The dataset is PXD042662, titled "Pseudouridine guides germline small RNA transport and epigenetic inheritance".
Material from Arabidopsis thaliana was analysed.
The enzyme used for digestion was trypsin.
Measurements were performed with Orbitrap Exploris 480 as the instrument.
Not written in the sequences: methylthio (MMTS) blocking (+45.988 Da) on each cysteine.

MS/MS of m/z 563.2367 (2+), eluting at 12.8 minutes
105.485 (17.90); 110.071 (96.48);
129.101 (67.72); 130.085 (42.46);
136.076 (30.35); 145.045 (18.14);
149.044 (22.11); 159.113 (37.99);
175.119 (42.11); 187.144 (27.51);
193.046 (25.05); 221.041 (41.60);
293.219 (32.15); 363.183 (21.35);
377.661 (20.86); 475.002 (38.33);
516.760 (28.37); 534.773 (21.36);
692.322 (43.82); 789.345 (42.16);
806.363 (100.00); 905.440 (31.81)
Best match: CAVNTETGER [0.90]
Mods: only the fixed ones | Precursor mass error: -0.2 ppm | Share of listed intensity explained: 38% | Bonds covered: 4 of 9 | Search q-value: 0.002 | Neutral mass: 1124.459 Da | Stretches of unproven order: C1-A2, T5-E9
Annotated peaks: 175.119 [y1] | 692.322 [y6] | 806.363 [y7] | 905.440 [y8] | 221.041 [b2] | 789.345 [y7-NH3] | 193.046 [a2]